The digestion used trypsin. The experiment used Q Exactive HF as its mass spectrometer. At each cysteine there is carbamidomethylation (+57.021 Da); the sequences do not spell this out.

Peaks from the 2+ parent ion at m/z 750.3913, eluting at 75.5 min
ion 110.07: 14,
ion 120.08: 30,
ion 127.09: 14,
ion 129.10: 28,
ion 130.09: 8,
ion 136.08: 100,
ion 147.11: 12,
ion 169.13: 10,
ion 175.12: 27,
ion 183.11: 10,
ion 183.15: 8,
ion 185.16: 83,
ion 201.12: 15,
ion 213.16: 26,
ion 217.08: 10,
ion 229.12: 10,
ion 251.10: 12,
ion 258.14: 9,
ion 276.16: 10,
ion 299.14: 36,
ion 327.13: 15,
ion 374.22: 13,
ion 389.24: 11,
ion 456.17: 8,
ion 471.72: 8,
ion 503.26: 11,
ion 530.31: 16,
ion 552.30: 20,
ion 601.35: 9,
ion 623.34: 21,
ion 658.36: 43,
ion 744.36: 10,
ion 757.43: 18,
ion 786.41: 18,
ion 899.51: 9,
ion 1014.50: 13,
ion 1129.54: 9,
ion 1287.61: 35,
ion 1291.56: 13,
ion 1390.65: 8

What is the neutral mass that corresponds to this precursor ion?
1498.768 Da [(m/z − 1.00728) × 2].

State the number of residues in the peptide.
A total of 13 residues.

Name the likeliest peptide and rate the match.
VLGTDDLYAYIEK, fairly high

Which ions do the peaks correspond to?
  129.10 y1-H2O
  130.09 y1-NH3
  136.08 imm Y
  147.11 y1
  185.16 a2
  201.12 internal-DL-CO
  213.16 b2
  217.08 internal-TD
  229.12 internal-DL
  258.14 y2-H2O
  276.16 y2
  389.24 y3
  552.30 y4
  623.34 y5
  786.41 y6
  1014.50 y8
  1129.54 y9
  1287.61 y11